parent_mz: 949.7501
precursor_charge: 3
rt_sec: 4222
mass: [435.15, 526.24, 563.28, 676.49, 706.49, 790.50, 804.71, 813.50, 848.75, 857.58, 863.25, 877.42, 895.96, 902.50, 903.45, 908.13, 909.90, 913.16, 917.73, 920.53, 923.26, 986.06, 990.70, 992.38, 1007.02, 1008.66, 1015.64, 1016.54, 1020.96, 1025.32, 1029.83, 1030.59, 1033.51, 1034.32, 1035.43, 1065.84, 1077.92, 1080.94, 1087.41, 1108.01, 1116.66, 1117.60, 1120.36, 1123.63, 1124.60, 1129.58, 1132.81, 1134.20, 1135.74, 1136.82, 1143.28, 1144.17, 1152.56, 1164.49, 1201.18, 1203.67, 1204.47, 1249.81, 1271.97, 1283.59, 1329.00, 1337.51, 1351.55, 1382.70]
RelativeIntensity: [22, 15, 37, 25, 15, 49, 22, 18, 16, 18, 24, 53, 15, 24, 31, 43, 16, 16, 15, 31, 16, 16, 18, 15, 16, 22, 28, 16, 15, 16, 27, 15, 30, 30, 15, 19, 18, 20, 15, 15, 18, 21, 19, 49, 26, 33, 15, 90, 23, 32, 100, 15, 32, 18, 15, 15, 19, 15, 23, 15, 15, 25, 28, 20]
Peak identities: 435.15 (y3 +EMR); 563.28 (y4 +Q); 790.50 (y6 +NI); 877.42 (y7 +S); 1008.66 (y8 +M); 1123.63 (y9 +D); 1351.55 (y11 +EV); 857.58 (y14^2 +TFN); 908.13 (y15^2 +T); 1065.84 (y18^2 +AML); 1152.56 (y19^2 +C(pam)); 1033.51 (b9); 1382.70 (b12 +TTF); 813.50 (b14^2 +NE); 863.25 (b15^2 +V); 986.06 (b17^2 +DM); 1143.28 (b20^2 +SNI); 1271.97 (b22^2 +QE); 526.24 (b5-H2O); 903.45 (b8-NH3); 1117.60 (b10-NH3); 1134.20 (b20-H2O^2); 676.49 (y5 or y11^2); 920.53 (b16^2 or b8); 1029.83 (b18^2 or y17^2); 1124.60 (y9 13C)
ID: EAQNTC(pam)AMLTTFNEVDMSNIQEMR - high, 85%; else another sequence or form - very low, 15%
Elemental formula: C115H187N33O43S4
Precursor error: -2.1 ppm
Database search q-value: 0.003
Order not shown by the fragments: E1-T5, A7-L9, T11-F12, N19-I20, M23-R24

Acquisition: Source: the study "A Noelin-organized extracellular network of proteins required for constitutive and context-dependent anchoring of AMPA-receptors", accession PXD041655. The study's record names Mus musculus and Rattus norvegicus. Protein cleavage by trypsin. Acquired with CID fragmentation. Fragment masses are of low resolution, good to about 0.5 m/z.